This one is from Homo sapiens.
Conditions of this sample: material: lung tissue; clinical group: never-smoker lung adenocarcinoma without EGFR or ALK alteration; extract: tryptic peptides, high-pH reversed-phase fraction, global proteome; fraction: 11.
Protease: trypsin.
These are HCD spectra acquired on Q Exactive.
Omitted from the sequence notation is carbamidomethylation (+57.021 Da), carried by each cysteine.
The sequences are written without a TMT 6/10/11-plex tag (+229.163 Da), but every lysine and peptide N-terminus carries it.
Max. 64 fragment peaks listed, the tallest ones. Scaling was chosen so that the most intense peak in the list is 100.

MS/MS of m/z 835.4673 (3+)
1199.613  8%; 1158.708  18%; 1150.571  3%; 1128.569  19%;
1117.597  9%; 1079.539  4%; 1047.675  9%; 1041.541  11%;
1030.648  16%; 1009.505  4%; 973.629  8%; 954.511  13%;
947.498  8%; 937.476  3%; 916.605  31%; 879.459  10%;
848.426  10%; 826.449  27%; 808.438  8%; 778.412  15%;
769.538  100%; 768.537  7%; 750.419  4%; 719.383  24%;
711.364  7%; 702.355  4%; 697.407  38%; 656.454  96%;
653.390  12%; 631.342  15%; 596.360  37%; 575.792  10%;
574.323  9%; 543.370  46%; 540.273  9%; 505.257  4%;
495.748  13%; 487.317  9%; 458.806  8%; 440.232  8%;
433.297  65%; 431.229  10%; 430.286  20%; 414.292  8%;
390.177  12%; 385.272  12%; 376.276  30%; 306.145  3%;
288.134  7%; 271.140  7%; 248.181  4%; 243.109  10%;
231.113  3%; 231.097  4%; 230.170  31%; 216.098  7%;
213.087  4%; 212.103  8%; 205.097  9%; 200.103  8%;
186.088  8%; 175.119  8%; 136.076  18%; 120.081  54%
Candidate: SLLLLFGGQFASSQETYGK (prob. 99%)
Share of listed intensity explained: 73%
Backbone bonds with an ion: 17 of 18
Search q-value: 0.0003
From protein: tRNA (guanine(10)-N(2))-methyltransferase TRMT11 (TRMT11, Q7Z4G4)
Residues: 28-46
Residues the ladder does not order: S1-L2
Fragment matches:
| m/z | ion |
|---|---|
| 120.081 | imm F |
| 136.076 | imm Y |
| 186.088 | int(GQ) |
| 205.097 | int(FG) |
| 213.087 | int(ET-H2O) |
| 216.098 | int(SQ) |
| 230.170 | whole tag |
| 231.097 | int(ET) |
| 243.109 | int(GGQ) |
| 288.134 | int(FAS-H2O) |
| 306.145 | int(FAS) |
| 376.276 | y1 |
| 390.177 | int(FGGQ) |
| 430.286 | b2 |
| 433.297 | y2 |
| 543.370 | b3 |
| 596.360 | y3 |
| 656.454 | b4 |
| 697.407 | y4 |
| 769.538 | b5 |
| 808.438 | y5-H2O |
| 826.449 | y5 |
| 916.605 | b6 |
| 937.476 | y6-NH3 |
| 954.511 | y6 |
| 973.629 | b7 |
| 1030.648 | b8 |
| 1041.541 | y7 |
| 1128.569 | y8 |
| 1158.708 | b9 |
| 1199.613 | y9 |